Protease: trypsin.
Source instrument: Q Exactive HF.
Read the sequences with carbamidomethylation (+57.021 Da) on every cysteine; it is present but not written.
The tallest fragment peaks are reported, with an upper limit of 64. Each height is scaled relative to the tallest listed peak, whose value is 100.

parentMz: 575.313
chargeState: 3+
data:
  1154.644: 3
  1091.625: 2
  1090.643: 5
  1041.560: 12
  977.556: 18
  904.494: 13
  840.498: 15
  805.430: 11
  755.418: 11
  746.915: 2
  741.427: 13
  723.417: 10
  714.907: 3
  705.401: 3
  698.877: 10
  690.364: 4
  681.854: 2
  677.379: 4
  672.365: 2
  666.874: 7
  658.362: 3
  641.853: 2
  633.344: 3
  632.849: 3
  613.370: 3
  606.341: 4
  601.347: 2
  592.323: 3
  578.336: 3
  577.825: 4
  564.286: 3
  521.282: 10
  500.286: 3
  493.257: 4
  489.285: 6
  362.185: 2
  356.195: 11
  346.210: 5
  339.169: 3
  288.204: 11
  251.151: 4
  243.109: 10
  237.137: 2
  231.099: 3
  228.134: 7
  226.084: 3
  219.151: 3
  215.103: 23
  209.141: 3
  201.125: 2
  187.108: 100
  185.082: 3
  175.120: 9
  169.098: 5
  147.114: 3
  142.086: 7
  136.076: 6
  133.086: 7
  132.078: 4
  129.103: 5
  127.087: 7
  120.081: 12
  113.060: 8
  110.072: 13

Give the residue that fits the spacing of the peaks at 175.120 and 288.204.
The step is 113.084; leucine or isoleucine (L/I) has residue mass 113.084 and matches it.

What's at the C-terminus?
Residue: arginine (R).

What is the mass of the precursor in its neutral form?
First m/z − 1.00728, then × 3: 1722.917 Da.

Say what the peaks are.
175.120 is y1 +R; 288.204 is y2 +L; 564.286 is y4 +M[Oxidation]E; 805.430 is y6 +QL; 904.494 is y7 +V; 1041.560 is y8 +H; 521.282 is y8^2; 1154.644 is y9 +L; 577.825 is y9^2; 641.853 is y10^2 +Q; 698.877 is y11^2 +N; 755.418 is y12^2 +L; 215.103 is b2 +DV; 500.286 is y4-CH4SO; 613.370 is y5-CH4SO; 741.427 is y6-CH4SO; 840.498 is y7-CH4SO; 977.556 is y8-CH4SO; 489.285 is y8-CH4SO^2; 1090.643 is y9-CH4SO; 632.849 is y10-H2O^2; 633.344 is y10-NH3^2; 666.874 is y11-CH4SO^2; 690.364 is y11-NH3^2; 723.417 is y12-CH4SO^2; 187.108 is a2; 209.141 is internal-HV-CO; 228.134 is internal-LN; 237.137 is internal-HV; 243.109 is internal-NQ; 251.151 is internal-LH; 356.195 is internal-LNQ; 493.257 is internal-NQLH; 110.072 is immonium H

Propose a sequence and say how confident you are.
DVLNQLHVQLM[Oxidation]ELR (0.99)

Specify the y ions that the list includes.
y1, y2, y4, y6, y7, y8, y9, y10, y11 and y12.

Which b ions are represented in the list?
b2.

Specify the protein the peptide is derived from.
Extracellular sulfatase Sulf-2 (SULF2, Q8IWU5), residues 801 to 814.